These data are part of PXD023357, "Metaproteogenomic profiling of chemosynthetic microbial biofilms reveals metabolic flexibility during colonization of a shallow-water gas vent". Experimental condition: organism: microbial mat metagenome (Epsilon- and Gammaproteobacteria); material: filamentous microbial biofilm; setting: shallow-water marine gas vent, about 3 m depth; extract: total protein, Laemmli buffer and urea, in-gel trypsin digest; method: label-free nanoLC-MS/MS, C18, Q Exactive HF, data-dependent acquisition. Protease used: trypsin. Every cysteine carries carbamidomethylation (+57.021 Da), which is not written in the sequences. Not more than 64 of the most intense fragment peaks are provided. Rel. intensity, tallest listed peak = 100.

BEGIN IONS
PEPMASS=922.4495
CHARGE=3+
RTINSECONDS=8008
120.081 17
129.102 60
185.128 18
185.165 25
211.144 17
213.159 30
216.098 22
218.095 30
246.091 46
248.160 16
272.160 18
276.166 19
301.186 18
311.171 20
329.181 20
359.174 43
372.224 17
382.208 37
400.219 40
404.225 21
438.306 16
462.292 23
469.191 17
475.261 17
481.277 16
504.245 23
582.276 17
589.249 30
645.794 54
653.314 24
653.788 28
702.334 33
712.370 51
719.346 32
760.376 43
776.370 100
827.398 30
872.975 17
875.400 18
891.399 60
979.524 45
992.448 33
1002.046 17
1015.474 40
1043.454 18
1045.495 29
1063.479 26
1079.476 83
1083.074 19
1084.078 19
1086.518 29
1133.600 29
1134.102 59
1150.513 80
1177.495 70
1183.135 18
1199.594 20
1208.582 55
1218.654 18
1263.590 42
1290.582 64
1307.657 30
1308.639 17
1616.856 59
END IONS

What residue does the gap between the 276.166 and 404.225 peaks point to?
Between the peaks lies a gap of 128.059, matching glutamine (Q), for which the residue mass is 128.059.

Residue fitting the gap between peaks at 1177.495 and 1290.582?
The match is leucine or isoleucine (L/I): gap 113.087, residue mass 113.084.

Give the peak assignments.
276.166,y2 +TR
404.225,y3 +Q
475.261,y4 +A
719.346,y6 +PM[Oxidation]
776.370,y7 +G
891.399,y8 +D
992.448,y9 +T
1079.476,y10 +S
1150.513,y11 +A
1263.590,y12 +I
246.091,b2 +NM
359.174,b3 +I
1177.495,b12
1290.582,b13 +I
712.370,y7-CH4SO
827.398,y8-CH4SO
1015.474,y10-CH4SO
1086.518,y11-CH4SO
1199.594,y12-CH4SO
1045.495,y20-NH3^2
218.095,a2
272.160,int(ITG)

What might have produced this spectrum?
NMITGAAQM[Oxidation]DGAILVIASTDGPM[Oxidation]AQTR 99%

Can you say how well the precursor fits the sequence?
Theoretical m/z 922.4471; mass error +2.6 ppm.